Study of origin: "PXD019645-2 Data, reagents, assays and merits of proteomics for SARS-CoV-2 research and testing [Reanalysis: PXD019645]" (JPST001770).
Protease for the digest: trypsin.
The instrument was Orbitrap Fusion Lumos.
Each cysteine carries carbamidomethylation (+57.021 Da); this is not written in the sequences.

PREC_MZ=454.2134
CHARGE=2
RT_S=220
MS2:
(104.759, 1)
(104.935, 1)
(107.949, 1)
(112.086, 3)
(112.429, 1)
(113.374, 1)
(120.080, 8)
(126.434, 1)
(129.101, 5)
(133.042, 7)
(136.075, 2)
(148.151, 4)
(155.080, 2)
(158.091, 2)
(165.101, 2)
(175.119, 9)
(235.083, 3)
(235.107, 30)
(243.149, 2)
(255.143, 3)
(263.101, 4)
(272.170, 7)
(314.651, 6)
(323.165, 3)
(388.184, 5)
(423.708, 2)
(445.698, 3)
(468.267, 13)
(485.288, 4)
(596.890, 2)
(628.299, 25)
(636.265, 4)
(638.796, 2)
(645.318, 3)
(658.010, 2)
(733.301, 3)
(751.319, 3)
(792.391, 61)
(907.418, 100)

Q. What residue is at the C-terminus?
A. Arginine (R).

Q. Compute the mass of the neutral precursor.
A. 906.412 Da, where the mass equals 2 times (m/z − 1.00728).

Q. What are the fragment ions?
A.
- y1 +R, 175.119
- y2 +P, 272.170
- y4 +GR, 485.288
- y4^2+, 243.149
- y5 +C, 645.318
- y5^2+, 323.165
- y6 +F, 792.391
- b2 +DF, 263.101
- b5 +CGR, 636.265
- b6 +P, 733.301
- y1-NH3, 158.091
- y2-NH3, 255.143
- y4-NH3, 468.267
- y5-NH3, 628.299
- y5-NH3^2+, 314.651
- y6-NH3^2+, 388.184
- a2, 235.107
- precursor-NH3^2+, 445.698
- precursor, 907.418
- immonium R-NH3, 112.086
- immonium F, 120.080
- immonium C(cam), 133.042

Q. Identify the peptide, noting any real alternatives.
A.
- DFCGRPR - near certain

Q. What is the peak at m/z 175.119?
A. m/z 175.119 is identified as y1, representing the last residue (R), charge 1+.

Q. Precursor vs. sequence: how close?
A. The theoretical value, m/z 454.2138, yields a relative error of -0.9 ppm.

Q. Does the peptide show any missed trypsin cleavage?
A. None present.